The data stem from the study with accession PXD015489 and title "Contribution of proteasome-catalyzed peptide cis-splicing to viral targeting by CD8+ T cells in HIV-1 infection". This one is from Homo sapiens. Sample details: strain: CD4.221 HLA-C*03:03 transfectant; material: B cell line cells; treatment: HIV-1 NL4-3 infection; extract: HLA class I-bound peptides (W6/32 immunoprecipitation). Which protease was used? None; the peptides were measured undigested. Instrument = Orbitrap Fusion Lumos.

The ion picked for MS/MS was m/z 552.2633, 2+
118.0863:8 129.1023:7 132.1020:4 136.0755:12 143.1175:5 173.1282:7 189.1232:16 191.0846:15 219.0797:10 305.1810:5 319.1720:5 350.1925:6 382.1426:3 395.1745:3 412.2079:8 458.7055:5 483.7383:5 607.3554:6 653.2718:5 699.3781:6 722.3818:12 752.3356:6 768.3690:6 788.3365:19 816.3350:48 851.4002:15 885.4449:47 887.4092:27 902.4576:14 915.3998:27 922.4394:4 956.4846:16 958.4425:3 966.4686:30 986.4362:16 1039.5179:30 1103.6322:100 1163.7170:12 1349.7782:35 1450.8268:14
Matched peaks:
816.3350,b6
885.4449,y7
887.4092,a7
915.3998,b7
788.3365,a6
986.4362,b8
189.1232,y2
956.4846,y8
191.0846,a2
851.4002,b7-CH4SO
136.0755,immonium Y
722.3818,y6
219.0797,b2
118.0863,y1
607.3554,y5
752.3356,b6-CH4SO
653.2718,b5
922.4394,b8-CH4SO
958.4425,a8
382.1426,b3
Plausible peptides:
1. M[Oxidation]AYDRYVAV (90%)
2. MSYDRYVAV (10%)
Molecular formula: C49H74N12O15S
Monoisotopic mass: 1102.5117 Da
Cleavages seen: 8 of 8
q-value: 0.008
Precursor neutral mass: 1102.512 Da